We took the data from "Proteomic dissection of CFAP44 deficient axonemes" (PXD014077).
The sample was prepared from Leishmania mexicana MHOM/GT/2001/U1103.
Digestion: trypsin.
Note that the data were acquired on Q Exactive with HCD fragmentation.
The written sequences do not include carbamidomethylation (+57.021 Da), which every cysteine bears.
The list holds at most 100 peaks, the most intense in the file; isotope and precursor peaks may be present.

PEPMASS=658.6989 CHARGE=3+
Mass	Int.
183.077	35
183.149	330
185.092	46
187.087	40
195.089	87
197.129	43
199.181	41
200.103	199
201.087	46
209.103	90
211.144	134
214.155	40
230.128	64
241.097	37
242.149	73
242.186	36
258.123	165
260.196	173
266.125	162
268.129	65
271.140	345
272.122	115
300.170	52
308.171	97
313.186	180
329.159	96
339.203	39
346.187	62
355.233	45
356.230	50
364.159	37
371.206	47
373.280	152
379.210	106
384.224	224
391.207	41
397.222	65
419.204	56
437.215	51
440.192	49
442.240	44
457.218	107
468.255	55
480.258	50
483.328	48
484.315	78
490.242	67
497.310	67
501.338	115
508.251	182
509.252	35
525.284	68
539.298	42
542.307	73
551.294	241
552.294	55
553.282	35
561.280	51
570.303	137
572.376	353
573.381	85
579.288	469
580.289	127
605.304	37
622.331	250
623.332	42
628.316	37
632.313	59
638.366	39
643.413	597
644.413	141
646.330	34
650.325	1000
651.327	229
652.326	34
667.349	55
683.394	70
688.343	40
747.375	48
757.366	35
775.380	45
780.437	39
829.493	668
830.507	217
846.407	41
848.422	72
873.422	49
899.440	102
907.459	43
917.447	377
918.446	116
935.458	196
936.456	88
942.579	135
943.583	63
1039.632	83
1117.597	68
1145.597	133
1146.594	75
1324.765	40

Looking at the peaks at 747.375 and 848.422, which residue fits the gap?
The peaks are 101.047 apart, matching threonine (T) with residue mass 101.048.

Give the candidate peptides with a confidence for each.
{"AAELGHAPTSPLWAAQLLK": "99%"}

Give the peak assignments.
183.077: int(AE-H2O), 183.149: int(PL-CO), 185.092: int(SP), 195.089: int(GH), 200.103: int(AQ), 201.087: int(AE), 209.103: int(HA), 211.144: int(PL), 214.155: int(QL-CO), 230.128: int(WA-CO), 242.149: int(QL), 242.186: y2-H2O, 258.123: int(WA), 260.196: y2, 266.125: int(GHA), 271.140: int(AAQ), 272.122: b3, 300.170: int(LW), 308.171: int(LGH), 313.186: int(AQL), 329.159: int(WAA), 355.233: int(QLL), 371.206: int(LWA), 373.280: y3, 379.210: int(LGHA), 384.224: int(AAQL), 397.222: int(PLW), 437.215: int(ELGH), 457.218: int(WAAQ), 483.328: y4-H2O, 484.315: y4-NH3, 501.338: y4, 539.298: int(PLWAA), 551.294: a6, 552.294: a6 iso1, 561.280: b6-H2O, 572.376: y5, 573.381: y5 iso1, 579.288: b6, 580.289: b6 iso1, 622.331: a7, 623.332: a7 iso1, 632.313: b7-H2O, 643.413: y6, 644.413: y6 iso1, 650.325: b7, 651.327: b7 iso1, 652.326: b7 iso2, 747.375: b8, 829.493: y7, 848.422: b9, 907.459: a10, 917.447: b10-H2O, 918.446: b10-H2O iso1, 935.458: b10, 936.456: b10 iso1, 942.579: y8, 943.583: y8 iso1, 1039.632: y9, 1117.597: a12, 1145.597: b12, 1146.594: b12 iso1, 1324.765: y12

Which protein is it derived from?
Uncharacterized protein (LMXM_08_0110, E9AM89), residues 271 to 289.

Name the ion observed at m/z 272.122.
m/z 272.122 is labelled b3, which refers to the first 3 residues (AAE), charge 1+.

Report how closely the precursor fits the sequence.
Using the theoretical m/z of 658.6984, one obtains an error of +0.7 ppm.